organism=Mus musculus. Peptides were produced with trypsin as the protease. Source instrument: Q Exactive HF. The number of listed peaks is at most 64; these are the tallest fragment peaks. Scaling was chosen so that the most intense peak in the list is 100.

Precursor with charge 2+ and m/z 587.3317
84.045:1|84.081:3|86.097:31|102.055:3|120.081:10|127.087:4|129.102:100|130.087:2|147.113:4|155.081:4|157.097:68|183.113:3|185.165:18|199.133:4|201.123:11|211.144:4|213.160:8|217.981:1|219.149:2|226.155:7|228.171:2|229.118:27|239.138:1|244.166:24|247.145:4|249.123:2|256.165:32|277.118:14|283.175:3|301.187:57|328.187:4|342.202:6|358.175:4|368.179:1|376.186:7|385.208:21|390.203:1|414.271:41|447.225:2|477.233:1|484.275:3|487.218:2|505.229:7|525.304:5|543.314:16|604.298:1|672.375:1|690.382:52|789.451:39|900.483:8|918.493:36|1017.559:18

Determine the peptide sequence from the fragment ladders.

The precursor ion (m/z 587.3317, charge 2+) has a neutral mass of 1172.649 Da.

y ladder (C-terminus first), start = water + proton (19.018):
y1 147.113: +128.095 = K
y2 244.166: +97.053 = P
y3 301.187: +57.021 = G
y4 414.271: +113.084 = L/I
y5 543.314: +129.043 = E
y6 690.382: +147.068 = F
y7 789.451: +99.069 = V
y8 918.493: +129.042 = E
y9 1017.559: +99.066 = V
The whole peptide (MH+) lies 156.10 above the last y ion, matching tentatively R, or G + V, order unknown

Here is the b series, read from the N-terminus and starting from a proton (1.007):
b 157.097: +156.090 = tentatively R, or G + V, order unknown
b 256.165: +99.068 = V
b 385.208: +129.043 = E
b 484.275: +99.067 = V

What the steps support is <gap 156.090>VEVFELGPK; they leave the rest open. L stands for leucine or isoleucine, which have the same mass.

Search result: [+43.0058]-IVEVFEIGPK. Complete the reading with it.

[+43.0058]-I weighs 156.090, for the gap of 156.090.
Calculated mass 1172.644 Da; observed 1172.649 Da.

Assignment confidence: probable, 85%
Fragment ions:
147.113: y1 +K
244.166: y2 +P
301.187: y3 +G
414.271: y4 +I
543.314: y5 +E
690.382: y6 +F
789.451: y7 +V
918.493: y8 +E
1017.559: y9 +V
157.097: b1 +[+43.0058]-I
256.165: b2 +V
385.208: b3 +E
484.275: b4 +V
130.087: y1-NH3
226.155: y2-H2O
283.175: y3-H2O
525.304: y5-H2O
672.375: y6-H2O
900.483: y8-H2O
129.102: a1
228.171: a2
127.087: internal-GP-CO
155.081: internal-GP
201.123: internal-VE-CO
219.149: internal-VF-CO
229.118: internal-VE
247.145: internal-VF
249.123: internal-FE-CO
277.118: internal-FE
328.187: internal-VEV
358.175: internal-EVF-H2O
376.186: internal-EVF
390.203: internal-FEI
447.225: internal-FEIG
505.229: internal-EVFE
84.045: immonium E-H2O
84.081: immonium K-NH3
86.097: immonium L/I
102.055: immonium E
120.081: immonium F